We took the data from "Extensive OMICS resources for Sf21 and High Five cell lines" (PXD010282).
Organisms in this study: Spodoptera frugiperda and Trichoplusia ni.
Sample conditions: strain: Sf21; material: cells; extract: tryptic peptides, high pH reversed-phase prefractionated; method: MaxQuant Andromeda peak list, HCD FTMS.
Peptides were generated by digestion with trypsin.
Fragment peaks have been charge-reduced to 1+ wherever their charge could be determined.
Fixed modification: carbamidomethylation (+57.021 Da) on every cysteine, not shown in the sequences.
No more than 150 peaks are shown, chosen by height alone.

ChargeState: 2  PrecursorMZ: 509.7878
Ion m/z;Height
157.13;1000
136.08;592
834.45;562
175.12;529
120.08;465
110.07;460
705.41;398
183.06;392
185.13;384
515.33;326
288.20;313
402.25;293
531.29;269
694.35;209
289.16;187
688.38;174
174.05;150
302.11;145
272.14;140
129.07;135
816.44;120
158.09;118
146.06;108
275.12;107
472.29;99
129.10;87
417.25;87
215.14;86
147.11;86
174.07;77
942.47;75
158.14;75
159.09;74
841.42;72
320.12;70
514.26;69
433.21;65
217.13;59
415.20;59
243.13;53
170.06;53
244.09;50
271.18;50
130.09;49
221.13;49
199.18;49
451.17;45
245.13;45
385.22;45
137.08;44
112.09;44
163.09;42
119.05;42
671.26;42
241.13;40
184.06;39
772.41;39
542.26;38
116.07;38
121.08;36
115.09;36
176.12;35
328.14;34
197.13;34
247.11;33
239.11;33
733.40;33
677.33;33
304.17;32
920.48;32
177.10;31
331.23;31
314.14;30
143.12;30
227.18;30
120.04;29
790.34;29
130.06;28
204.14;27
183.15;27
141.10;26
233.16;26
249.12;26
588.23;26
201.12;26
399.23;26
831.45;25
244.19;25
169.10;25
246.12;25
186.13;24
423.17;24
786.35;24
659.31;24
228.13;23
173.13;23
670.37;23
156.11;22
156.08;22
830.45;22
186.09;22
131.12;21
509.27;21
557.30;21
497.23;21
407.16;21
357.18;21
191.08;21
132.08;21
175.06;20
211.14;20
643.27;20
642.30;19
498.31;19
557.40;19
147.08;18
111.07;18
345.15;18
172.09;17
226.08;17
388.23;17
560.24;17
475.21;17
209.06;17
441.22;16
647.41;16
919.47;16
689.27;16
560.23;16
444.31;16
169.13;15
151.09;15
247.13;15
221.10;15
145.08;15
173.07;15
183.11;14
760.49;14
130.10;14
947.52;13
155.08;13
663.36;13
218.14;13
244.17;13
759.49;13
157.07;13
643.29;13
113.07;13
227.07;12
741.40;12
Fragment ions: 175.12 is y(1) +R, 289.16 is y(2) +N, 402.25 is y(3) +I, 515.33 is y(4) +L, 705.41 is y(5) +W[+3.9949], 834.45 is y(6) +E, 185.13 is b(2) +AL, 158.09 is y(1)-NH3, 272.14 is y(2)-NH3, 385.22 is y(3)-NH3, 498.31 is y(4)-NH3, 688.38 is y(5)-NH3, 816.44 is y(6)-H2O, 157.13 is a(2), 199.18 is int(LI-CO), 215.14 is int(LE-CO), 227.18 is int(LI), 228.13 is int(IN), 243.13 is int(LE), 302.11 is int(EW[+3.9949]-H2O), 304.17 is int(W[+3.9949]L), 320.12 is int(EW[+3.9949]), 415.20 is int(LEW[+3.9949]-H2O), 417.25 is int(W[+3.9949]LI), 433.21 is int(LEW[+3.9949]), 531.29 is int(W[+3.9949]LIN), 112.09 is imm(R-NH3), 159.09 is imm(W), 158.14 is a(2) M+1, 176.12 is y(1) M+1, 186.13 is b(2) M+1
Rank 1: ALEW[+3.9949]LINR, probability 90%
Calculated mass: 1017.5607 Da
Precursor mass error: +0.3 ppm
Matched intensity: 48%
Bond coverage: 6 of 7
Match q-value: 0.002
Precursor neutral mass: 1017.561 Da